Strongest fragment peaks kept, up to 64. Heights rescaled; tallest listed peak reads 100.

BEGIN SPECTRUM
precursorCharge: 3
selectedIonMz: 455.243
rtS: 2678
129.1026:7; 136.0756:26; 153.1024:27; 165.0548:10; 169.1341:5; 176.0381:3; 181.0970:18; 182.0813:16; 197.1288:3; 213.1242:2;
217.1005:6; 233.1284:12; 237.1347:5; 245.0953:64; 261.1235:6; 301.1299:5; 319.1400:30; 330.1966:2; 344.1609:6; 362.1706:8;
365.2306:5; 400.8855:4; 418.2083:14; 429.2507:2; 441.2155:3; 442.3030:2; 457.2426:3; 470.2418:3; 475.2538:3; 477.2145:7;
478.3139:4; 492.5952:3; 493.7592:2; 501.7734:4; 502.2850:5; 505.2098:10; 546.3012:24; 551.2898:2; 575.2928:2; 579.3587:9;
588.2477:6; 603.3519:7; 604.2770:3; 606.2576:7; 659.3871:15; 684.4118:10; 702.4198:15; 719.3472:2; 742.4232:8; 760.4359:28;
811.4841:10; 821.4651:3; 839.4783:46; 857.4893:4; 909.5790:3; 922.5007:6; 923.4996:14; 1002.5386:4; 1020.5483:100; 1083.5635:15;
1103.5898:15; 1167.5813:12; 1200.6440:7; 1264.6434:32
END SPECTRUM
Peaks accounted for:
1020.55 → y8
245.10 → int PM(ox)
1264.64 → y10
319.14 → y2
760.44 → y6
136.08 → Imm-Y
546.30 → y4
182.08 → y1
1103.59 → y9-CH4SO
659.39 → y5
702.42 → int PYTLKV
418.21 → y3
923.50 → y7
1167.58 → y9
233.13 → int PY-CO
505.21 → int PM(ox)PY
742.42 → y6-H2O
362.17 → int PYT
1200.64 → y10-CH4SO
603.35 → int PYTLK
606.26 → int PM(ox)PYT
261.12 → int PY
344.16 → b3
217.10 → int PM(ox)-CO
237.13 → int VH
169.13 → a2
301.13 → y2-H2O
365.23 → int KVH
501.77 → y8-H2O^2
478.31 → int LKVH
1002.54 → y8-H2O
475.25 → int PYTL
197.13 → b2
604.28 → b5
441.22 → b4
330.20 → y5^2
442.30 → int TLKV
575.29 → y9-H2O^2
719.35 → int PM(ox)PYTL
Top candidate: VPM(ox)PYTLKVHY
Assignment confidence: secure
Modified residues: oxidation on M3 | Formula: C65H98N14O16S | Calculated monoisotopic mass: 1362.7006 Da | Backbone bonds with an ion: 10 of 10 | Neutral mass: 1362.707 Da | Residues the ladder does not order: none

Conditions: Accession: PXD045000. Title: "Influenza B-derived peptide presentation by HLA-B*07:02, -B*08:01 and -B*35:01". Organism: Homo sapiens. Sample conditions: strain: C1R.B*35:01; material: B-lymphoblastoid cells; genotype: transfected with HLA-B*35:01; treatment: uninfected; extract: HLA class I peptides immunopurified with W6/32 antibody; fraction: pool 2. The workflow contained no protease digestion step. Source instrument: Q Exactive.